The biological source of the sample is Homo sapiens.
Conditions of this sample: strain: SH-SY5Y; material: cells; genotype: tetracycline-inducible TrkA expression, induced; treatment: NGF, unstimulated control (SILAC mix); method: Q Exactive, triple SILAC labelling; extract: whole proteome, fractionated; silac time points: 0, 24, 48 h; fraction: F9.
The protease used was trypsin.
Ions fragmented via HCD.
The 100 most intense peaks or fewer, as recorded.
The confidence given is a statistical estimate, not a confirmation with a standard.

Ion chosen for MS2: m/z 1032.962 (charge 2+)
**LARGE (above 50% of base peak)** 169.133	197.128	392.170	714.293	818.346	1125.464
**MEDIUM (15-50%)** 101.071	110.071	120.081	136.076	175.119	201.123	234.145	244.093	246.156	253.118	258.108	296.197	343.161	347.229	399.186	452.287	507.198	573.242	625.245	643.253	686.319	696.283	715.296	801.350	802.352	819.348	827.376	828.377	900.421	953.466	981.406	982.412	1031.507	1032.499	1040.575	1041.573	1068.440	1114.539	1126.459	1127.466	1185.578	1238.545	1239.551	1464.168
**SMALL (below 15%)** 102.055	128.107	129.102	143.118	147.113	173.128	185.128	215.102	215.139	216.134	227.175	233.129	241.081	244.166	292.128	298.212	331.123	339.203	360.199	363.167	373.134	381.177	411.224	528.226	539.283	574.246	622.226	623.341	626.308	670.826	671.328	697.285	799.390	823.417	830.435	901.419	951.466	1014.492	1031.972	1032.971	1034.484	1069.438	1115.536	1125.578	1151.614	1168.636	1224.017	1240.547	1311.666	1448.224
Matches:
#1 [Acetyl]-LDQEDALLGSYPVDDGC[Carbamidomethyl]R (99%)
Modified residues: acetylation on the N-terminus and carbamidomethylation on C17; Formula: C86H133N23O34S; Calculated monoisotopic mass: 2063.9106 Da; Share of listed intensity explained: 60%; Backbone bonds with an ion: 13 of 17; Precursor neutral mass: 2063.909 Da; Stretches of unproven order: L1-Q3, P12-V13, G16-C17
Annotated peaks: 101.071 (immonium Q); 102.055 (immonium E); 128.107 (a1); 136.076 (immonium Y); 169.133 (internal PV-CO); 175.119 (y1); 185.128 (internal AL); 197.128 (internal PV); 215.102 (internal VD); 227.175 (internal LL); 244.093 (internal DQ); 253.118 (b2-H2O); 258.108 (internal QE); 298.212 (internal ALL); 373.134 (internal DQE); 381.177 (b3-H2O); 392.170 (y3); 399.186 (b3); 507.198 (y4); 528.226 (b4); 622.226 (y5); 625.245 (b5-H2O); 643.253 (b5); 696.283 (b6-H2O); 697.285 (b6-H2O isotope); 714.293 (b6); 715.296 (b6 isotope); 818.346 (y7); 819.348 (y7 isotope); 827.376 (b7); 828.377 (b7 isotope); 981.406 (y8); 982.412 (y8 isotope); 1068.440 (y9); 1069.438 (y9 isotope); 1125.464 (y10); 1126.459 (y10 isotope); 1127.466 (y10 2nd isotope); 1238.545 (y11); 1239.551 (y11 isotope); 1240.547 (y11 2nd isotope)